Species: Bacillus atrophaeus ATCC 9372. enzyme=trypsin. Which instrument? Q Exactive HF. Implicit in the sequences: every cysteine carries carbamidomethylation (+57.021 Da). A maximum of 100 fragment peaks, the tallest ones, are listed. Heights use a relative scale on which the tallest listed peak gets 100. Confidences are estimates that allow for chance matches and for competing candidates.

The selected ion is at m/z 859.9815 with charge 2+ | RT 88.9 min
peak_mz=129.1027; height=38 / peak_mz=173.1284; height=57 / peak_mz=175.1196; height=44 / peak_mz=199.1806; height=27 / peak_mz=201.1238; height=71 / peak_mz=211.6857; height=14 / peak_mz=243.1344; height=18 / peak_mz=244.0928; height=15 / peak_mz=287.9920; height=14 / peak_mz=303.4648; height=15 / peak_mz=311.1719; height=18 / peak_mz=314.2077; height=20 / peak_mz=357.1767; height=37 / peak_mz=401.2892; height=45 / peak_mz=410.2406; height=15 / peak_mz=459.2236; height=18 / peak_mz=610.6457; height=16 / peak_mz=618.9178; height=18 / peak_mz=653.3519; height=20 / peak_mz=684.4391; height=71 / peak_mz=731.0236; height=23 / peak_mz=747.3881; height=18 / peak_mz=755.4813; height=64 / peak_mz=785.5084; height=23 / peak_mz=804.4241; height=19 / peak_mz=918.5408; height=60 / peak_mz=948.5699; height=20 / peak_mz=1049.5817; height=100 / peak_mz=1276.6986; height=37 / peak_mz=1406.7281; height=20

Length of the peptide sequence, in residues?
15 residues in total.

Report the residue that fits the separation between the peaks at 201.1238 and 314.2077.
Measured gap 113.0839 versus residue mass 113.0841: a match to leucine or isoleucine (L/I).

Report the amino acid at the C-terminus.
K (lysine).

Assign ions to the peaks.
129.10 (y1-H2O) | 173.13 (a2) | 201.12 (b2) | 243.13 (internal LE) | 244.09 (internal EN) | 311.17 (internal PVN) | 314.21 (b3) | 357.18 (internal LEN) | 410.24 (internal PVNV) | 653.35 (b6-NH3) | 684.44 (y6) | 755.48 (y7) | 918.54 (y8) | 1049.58 (y9) | 1276.70 (y11)

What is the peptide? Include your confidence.
TVLENIMYAPVNVKK
Probability: 0.99
Also possible: none found